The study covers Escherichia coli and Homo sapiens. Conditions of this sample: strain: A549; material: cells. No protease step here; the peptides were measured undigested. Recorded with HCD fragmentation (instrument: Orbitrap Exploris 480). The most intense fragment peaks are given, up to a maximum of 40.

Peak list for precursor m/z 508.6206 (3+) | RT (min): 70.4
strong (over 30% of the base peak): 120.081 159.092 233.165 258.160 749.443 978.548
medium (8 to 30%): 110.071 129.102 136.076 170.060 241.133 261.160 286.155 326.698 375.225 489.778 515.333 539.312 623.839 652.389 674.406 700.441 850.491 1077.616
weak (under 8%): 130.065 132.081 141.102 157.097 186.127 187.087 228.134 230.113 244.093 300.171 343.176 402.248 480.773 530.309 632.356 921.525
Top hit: FLWVGATPHLRNL - 0.99
Elemental formula: C73H110N20O16 | Calculated monoisotopic mass: 1522.8409 Da | Matched intensity: 88% | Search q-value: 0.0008 | Order not shown by the fragments: F1-L2, R11-L13
Peak identities:
402.25	y3
515.33	y4
652.39	y5
326.70	y5²⁺
749.44	y6
375.23	y6²⁺
850.49	y7
921.53	y8
978.55	y9
489.78	y9²⁺
1077.62	y10
539.31	y10²⁺
632.36	y11²⁺
261.16	b2
228.13	y2-H2O
480.77	y9-H2O²⁺
530.31	y10-H2O²⁺
623.84	y11-NH3²⁺
233.17	a2
129.10	internal VG-CO
157.10	internal VG
230.11	internal GAT
258.16	internal WV-CO
286.16	internal WV
300.17	internal LW
343.18	internal WVG
110.07	H immonium
120.08	F immonium
159.09	W immonium